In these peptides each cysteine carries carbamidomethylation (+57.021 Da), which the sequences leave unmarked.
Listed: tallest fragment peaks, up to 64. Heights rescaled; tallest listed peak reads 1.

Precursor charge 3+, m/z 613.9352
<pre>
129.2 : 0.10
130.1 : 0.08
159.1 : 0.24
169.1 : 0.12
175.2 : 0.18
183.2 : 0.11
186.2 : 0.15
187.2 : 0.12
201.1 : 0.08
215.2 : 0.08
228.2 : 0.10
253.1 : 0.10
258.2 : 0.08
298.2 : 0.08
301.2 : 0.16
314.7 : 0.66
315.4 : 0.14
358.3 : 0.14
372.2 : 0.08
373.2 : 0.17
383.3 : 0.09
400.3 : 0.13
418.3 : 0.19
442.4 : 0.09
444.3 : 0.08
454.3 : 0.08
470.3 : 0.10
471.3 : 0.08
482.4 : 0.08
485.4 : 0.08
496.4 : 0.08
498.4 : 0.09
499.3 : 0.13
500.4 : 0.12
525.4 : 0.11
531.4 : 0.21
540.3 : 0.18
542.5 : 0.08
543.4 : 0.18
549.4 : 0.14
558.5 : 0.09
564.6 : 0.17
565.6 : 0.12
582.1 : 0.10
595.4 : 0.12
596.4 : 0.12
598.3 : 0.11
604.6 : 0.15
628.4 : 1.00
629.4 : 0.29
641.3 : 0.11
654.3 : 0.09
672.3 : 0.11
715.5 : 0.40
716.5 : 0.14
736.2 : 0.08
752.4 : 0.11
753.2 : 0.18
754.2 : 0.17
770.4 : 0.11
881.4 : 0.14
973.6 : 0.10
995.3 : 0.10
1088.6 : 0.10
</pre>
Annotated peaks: y1 +R (175.2), y3 +PT (373.2), y4 +S[Phospho] (540.3), y5 +T (641.3), y6 +E (770.4), b2 +GQ (186.2), b3 +D (301.2), b4 +V (400.3), b5 +V (499.3), y2-H2O (258.2), y4-H3PO4 (442.4), y6-H2O (752.4), y7-NH3 (881.4), y9-H3PO4²⁺ (558.5), b2-NH3 (169.1), a4 (372.2), immonium W (159.1)
Best match: GQDVVQEWQETS[Phospho]PTR (very strong)
Formula: C74H115N22O31P
Theoretical neutral mass: 1838.7836 Da
Precursor mass error: +0.1 ppm
Share of listed intensity explained: 24%
Cleavages seen: 9 of 14
Protein match: Microtubule-associated protein 1A (MAP1A, P78559)
Residues: 1643-1657
Protein's organism: Homo sapiens
Residues whose order the peaks leave open: G1-Q2, Q6-Q9, P13-T14

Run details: Origin (species): Homo sapiens. Sample details: material: fresh frozen brain tissue; clinical group: normal brain. These spectra were measured on Orbitrap Fusion Lumos. Fragment tolerance: 0.5 m/z.